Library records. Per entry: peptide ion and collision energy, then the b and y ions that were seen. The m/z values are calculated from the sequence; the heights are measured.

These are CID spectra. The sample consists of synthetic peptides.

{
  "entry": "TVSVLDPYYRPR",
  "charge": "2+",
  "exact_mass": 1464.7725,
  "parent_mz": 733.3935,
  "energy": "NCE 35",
  "peakList": [[272.172, 3, "y2"], [288.155, 1, "b3"], [387.224, 1, "b4"], [426.230, 100, "y6++"], [428.273, 1, "y3"], [483.743, 1, "y7++"], [500.308, 1, "b5"], [540.285, 1, "y8++"], [589.819, 1, "y9++"], [591.336, 2, "y4"], [615.335, 10, "b6"], [633.336, 2, "y10++"], [646.338, 1, "b11++"], [682.870, 1, "y11++"], [712.388, 4, "b7"], [754.399, 2, "y5"], [851.452, 68, "y6"], [875.451, 1, "b8"], [966.479, 3, "y7"], [1038.514, 1, "b9"], [1079.563, 1, "y8"], [1178.632, 1, "y9"], [1194.615, 2, "b10"], [1265.664, 1, "y10"], [1291.668, 1, "b11"]]
}

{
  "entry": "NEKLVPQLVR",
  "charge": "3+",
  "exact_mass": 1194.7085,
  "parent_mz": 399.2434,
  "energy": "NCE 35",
  "peakList": [[175.119, 1, "y1"], [194.139, 1, "y3++"], [243.140, 1, "b4++"], [244.093, 2, "b2"], [258.169, 1, "y4++"], [274.187, 7, "y2"], [292.674, 5, "b5++"], [306.695, 100, "y5++"], [341.200, 5, "b6++"], [356.229, 4, "y6++"], [372.188, 2, "b3"], [387.271, 24, "y3"], [405.229, 1, "b7++"], [461.771, 6, "b8++"], [476.819, 16, "y8++"], [485.272, 4, "b4"], [515.330, 5, "y4"], [541.340, 4, "y9++"], [584.340, 33, "b5"], [612.383, 11, "y5"], [681.393, 1, "b6"], [711.451, 1, "y6"], [809.452, 1, "b7"], [824.535, 1, "y7"], [922.536, 1, "b8"]]
}

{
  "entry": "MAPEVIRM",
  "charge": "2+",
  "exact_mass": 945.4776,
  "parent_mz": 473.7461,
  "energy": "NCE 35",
  "peakList": [[150.058, 1, "y1"], [203.085, 4, "b2"], [300.138, 1, "b3"], [306.159, 1, "y2"], [324.181, 1, "y5++"], [372.707, 100, "y6++"], [399.221, 3, "b7++"], [408.226, 1, "y7++"], [419.243, 2, "y3"], [429.180, 1, "b4"], [518.312, 1, "y4"], [528.249, 1, "b5"], [641.333, 1, "b6"], [647.354, 1, "y5"], [744.407, 13, "y6"], [797.434, 1, "b7"], [815.444, 1, "y7"]]
}

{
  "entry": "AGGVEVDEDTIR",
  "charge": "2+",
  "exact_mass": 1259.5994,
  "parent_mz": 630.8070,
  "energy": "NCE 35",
  "peakList": [[186.087, 2, "b3"], [285.156, 14, "b4"], [288.203, 4, "y2"], [389.251, 9, "y3"], [414.198, 19, "b5"], [424.211, 1, "y7++"], [488.733, 4, "y8++"], [504.278, 14, "y4"], [513.267, 27, "b6"], [538.267, 5, "y9++"], [566.778, 6, "y10++"], [595.288, 5, "y11++"], [628.294, 1, "b7"], [633.320, 1, "y5"], [748.347, 100, "y6"], [757.336, 5, "b8"], [847.416, 73, "y7"], [872.363, 5, "b9"], [973.411, 3, "b10"], [976.458, 85, "y8"], [1075.527, 1, "y9"], [1086.495, 4, "b11"], [1132.548, 1, "y10"], [1189.570, 1, "y11"]]
}